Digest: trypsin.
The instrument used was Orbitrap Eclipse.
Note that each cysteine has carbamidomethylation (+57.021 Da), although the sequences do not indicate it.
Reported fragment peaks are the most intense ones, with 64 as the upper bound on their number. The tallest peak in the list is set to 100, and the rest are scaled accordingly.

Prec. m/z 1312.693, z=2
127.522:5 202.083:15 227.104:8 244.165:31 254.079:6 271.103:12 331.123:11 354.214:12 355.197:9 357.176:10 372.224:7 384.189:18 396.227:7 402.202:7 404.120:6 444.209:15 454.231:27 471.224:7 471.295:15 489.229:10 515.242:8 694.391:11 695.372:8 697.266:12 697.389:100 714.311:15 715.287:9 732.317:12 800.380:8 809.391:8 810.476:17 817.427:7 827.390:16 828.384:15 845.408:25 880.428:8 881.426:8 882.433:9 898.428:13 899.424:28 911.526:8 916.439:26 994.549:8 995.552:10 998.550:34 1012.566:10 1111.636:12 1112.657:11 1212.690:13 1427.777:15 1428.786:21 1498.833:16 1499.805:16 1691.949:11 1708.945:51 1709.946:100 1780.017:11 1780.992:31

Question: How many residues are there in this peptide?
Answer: The peptide is 25 residues long.

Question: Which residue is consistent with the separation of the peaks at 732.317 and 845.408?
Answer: The gap equals 113.091 and corresponds to leucine or isoleucine (L/I), which has a residue mass of 113.084.

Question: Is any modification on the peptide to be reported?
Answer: No modification to report.

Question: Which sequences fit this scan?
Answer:
  NSSLSDQLAPLANTTLSTLPEVQPK [near certain, 99%]

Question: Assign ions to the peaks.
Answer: 244.165 [y2 +PK], 372.224 [y3 +Q], 471.295 [y4 +V], 697.389 [y6 +PE], 810.476 [y7 +L], 911.526 [y8 +T], 998.550 [y9 +S], 1111.636 [y10 +L], 1212.690 [y11 +T], 1427.777 [y13 +NT], 1498.833 [y14 +A], 1708.945 [y16 +PL], 1780.017 [y17 +A], 202.083 [b2 +NS], 402.202 [b4 +SL], 489.229 [b5 +S], 732.317 [b7 +DQ], 845.408 [b8 +L], 916.439 [b9 +A], 354.214 [y3-H2O], 355.197 [y3-NH3], 1691.949 [y16-NH3], 271.103 [b3-H2O], 384.189 [b4-H2O], 471.224 [b5-H2O], 714.311 [b7-H2O], 715.287 [b7-NH3], 827.390 [b8-H2O], 828.384 [b8-NH3], 898.428 [b9-H2O], 899.424 [b9-NH3], 227.104 [int(PE)], 331.123 [int(SDQ)], 357.176 [int(DQL)], 396.227 [int(PLAN)], 444.209 [int(LSDQ)], 454.231 [int(PEVQ)], 1428.786 [y13 iso1], 1709.946 [y16 iso1]

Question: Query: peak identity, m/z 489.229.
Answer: m/z 489.229, ion b5, the first 5 residues (NSSLS), charge 1+.